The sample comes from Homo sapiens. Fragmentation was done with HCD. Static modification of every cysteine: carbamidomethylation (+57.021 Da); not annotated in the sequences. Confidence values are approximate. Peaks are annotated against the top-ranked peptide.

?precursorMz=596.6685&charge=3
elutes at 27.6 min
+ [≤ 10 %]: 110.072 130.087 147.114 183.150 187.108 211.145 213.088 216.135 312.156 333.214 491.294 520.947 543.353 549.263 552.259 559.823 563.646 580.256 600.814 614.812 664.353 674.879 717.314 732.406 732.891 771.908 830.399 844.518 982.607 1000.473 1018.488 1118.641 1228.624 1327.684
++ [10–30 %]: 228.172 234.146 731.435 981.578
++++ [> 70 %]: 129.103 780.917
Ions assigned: 110.072 immonium H, 129.103 y1-H2O, 130.087 y1-NH3, 147.114 y1, 187.108 int. VS, 211.145 b2-NH3, 213.088 int. PD, 216.135 y2-H2O, 228.172 b2, 234.146 y2, 312.156 int. PDV, 333.214 y3, 491.294 y9^2+, 520.947 y14^3+, 543.353 y5, 559.823 y10^2+, 563.646 y15^3+, 580.256 int. PDVMH, 614.812 b11-NH3^2+, 674.879 y12^2+, 717.314 int. PDVMHH, 731.435 y7, 771.908 y14-H2O^2+, 780.917 y14^2+, 844.518 y8, 981.578 y9, 1118.641 y10, 1228.624 b11-NH3
Top hit: VKPDVMHHISTPLVSK, 99%
Theoretical neutral mass: 1786.9764 Da
Intensity explained: 87%